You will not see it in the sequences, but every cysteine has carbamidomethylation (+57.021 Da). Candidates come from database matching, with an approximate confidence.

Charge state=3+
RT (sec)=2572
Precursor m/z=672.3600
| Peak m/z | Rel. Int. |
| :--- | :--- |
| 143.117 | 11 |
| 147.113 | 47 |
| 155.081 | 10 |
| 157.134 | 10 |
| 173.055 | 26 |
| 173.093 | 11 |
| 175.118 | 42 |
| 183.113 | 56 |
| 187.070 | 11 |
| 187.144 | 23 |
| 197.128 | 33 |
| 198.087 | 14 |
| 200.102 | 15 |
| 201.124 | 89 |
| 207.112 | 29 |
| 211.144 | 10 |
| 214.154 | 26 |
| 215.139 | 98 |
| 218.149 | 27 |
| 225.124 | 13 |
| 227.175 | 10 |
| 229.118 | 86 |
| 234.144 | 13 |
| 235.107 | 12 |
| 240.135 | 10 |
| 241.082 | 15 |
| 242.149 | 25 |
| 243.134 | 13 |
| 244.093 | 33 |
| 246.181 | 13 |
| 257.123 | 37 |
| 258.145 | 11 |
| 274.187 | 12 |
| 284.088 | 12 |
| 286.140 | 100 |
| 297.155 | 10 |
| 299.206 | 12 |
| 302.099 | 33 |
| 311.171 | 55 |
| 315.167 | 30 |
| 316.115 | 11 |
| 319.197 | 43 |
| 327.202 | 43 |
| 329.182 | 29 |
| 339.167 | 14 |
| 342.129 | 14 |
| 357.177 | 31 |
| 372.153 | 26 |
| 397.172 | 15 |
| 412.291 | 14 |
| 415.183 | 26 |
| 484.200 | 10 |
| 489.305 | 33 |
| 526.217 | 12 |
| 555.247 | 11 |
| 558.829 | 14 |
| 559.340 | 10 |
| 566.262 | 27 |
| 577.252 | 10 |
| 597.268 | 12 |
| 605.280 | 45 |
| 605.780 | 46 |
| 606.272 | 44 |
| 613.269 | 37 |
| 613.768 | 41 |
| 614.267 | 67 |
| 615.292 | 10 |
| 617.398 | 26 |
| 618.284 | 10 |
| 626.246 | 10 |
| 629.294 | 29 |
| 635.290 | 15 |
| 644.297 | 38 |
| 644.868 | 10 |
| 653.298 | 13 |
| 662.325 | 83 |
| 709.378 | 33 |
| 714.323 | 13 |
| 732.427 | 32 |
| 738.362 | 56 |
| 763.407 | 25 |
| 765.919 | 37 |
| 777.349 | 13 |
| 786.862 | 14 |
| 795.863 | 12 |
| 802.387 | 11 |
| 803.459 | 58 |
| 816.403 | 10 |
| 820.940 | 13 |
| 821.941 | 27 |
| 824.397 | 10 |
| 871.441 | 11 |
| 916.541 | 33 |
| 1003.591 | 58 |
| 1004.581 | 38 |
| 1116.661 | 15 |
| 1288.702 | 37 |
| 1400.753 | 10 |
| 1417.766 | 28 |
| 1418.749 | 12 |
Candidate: LDGAQLEGDLSLADKAVTAK, almost certain
Modifications: none; Elemental formula: C86H147N23O32; Mass error: -0.0 ppm; Bond coverage: 16 of 19; Measured neutral mass: 2014.058 Da
Fragment ions: y1 at 147.113 | a2 at 201.124 | y2 at 218.149 | b2 at 229.118 | internal DGA at 244.093 | internal GAQ at 257.123 | a3 at 258.145 | internal EGD-H2O at 284.088 | b3 at 286.140 | internal KAV at 299.206 | internal EGD at 302.099 | internal ADK at 315.167 | y3 at 319.197 | a4 at 329.182 | b4-H2O at 339.167 | b4 at 357.177 | internal DGAQ at 372.153 | internal LEGD at 415.183 | y5 at 489.305 | y11 2+ at 558.829 | y6 at 617.398 | y13 2+ at 644.868 | y14 2+ at 709.378 | y7 at 732.427 | y15 2+ at 765.919 | y8 at 803.459 | y16-H2O 2+ at 820.940 | y9 at 916.541 | y10 at 1003.591 | y11 at 1116.661 | y13 at 1288.702 | y14-NH3 at 1400.753 | y14 at 1417.766

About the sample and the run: The sample was sourced from Homo sapiens. The sample: material: lung tissue; clinical group: lung squamous cell carcinoma tumor; method: label-free LC-MS/MS, Q Exactive, basic reversed-phase fractionation; fraction: bRPLC fraction 12. Digestion was done with trypsin. The experiment used HCD for fragmentation.